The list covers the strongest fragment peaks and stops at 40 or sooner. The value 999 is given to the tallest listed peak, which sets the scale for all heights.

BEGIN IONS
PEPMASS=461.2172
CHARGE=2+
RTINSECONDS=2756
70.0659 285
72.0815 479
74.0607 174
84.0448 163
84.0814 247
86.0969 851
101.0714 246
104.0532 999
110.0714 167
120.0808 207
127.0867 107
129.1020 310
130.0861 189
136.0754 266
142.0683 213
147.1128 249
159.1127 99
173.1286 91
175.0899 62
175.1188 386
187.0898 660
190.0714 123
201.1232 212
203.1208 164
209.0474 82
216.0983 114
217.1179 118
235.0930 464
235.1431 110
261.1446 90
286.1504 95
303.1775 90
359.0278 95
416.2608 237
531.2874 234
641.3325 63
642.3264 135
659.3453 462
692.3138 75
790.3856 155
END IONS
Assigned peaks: 175.1188: y1; 303.1775: y2; 416.2608: y3; 531.2874: y4; 659.3453: y5; 790.3856: y6; 286.1504: y2-NH3; 641.3325: y5-H2O; 235.0930: a2; 84.0448: imm. Q-NH3; 86.0969: imm. L/I; 101.0714: imm. Q; 104.0532: imm. M
ID: MMQDIQR
Confidence: near certain, 99%
Formula: C36H64N12O12S2 | Matched intensity: 46% | Backbone bonds with an ion: 6 of 6 | Precursor neutral mass: 920.420 Da | Residues whose order the peaks leave open: none

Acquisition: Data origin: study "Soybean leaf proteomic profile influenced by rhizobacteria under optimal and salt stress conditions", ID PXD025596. The sample material stems from Glycine max. Conditions of this sample: material: leaf; setting: growth chamber, vermiculite; time: 28 days after planting. Protein digestion was performed with trypsin. Mass spectrometer: Q Exactive HF.